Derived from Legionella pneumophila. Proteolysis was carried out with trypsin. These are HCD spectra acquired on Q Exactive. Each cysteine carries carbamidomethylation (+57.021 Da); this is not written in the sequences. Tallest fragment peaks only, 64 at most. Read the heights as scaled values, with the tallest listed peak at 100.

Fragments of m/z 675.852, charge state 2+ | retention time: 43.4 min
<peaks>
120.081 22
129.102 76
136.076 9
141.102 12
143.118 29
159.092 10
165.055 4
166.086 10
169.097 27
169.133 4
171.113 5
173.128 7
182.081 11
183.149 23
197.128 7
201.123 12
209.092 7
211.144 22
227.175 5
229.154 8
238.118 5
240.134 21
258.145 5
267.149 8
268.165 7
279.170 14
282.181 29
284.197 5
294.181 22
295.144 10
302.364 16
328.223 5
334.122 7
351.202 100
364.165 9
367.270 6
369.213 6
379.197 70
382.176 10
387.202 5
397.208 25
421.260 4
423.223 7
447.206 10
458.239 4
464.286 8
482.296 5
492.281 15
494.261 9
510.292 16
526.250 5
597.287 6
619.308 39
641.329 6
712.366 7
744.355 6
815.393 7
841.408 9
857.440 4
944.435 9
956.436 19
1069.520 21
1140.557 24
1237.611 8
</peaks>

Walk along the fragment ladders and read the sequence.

Precursor at m/z 675.852 and 2+, hence neutral mass 1349.689 Da.

Stepping through the y ions from the C-terminus, beginning from water plus a proton (19.018):
y1 166.086: +147.068 = F
y2 294.181: +128.095 = K
y3 423.223: +129.042 = E
y4 494.261: +71.038 = A
y5 641.329: +147.068 = F
y6 712.366: +71.037 = A
y7 841.408: +129.042 = E
y8 956.436: +115.028 = D
y9 1069.520: +113.084 = L/I
y10 1140.557: +71.037 = A
y11 1237.611: +97.054 = P
Step from the last y ion to MH+: 113.09 = L/I

From the N-terminus, the b series, with one proton (1.007) as its origin:
b2 211.144: +210.137 = possibly L/I + P (order not shown)
b3 282.181: +71.037 = A
b5 510.292: +228.111 = possibly D + L/I, or E + V, or M + P (order not shown)
b(n) 857.440: +347.148 = an open gap

Sequence matched: LPALDEAFAEKF (theoretical mass 1349.687 Da). The masses do not tell L from I, so that choice is not read from the ladders.

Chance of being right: 99%
Identified fragments:
y1: 166.09
y2: 294.18
y3: 423.22
y4: 494.26
y5: 641.33
y6: 712.37
y7: 841.41
y8: 956.44
y9: 1069.52
y10: 1140.56
y11: 1237.61
y11++: 619.31
b2: 211.14
b3: 282.18
b5: 510.29
b8: 857.44
b5-H2O: 492.28
a2: 183.15
a5: 482.30
internal PALD: 397.21
internal PALDE: 526.25
internal PALDEA: 597.29
imm. F: 120.08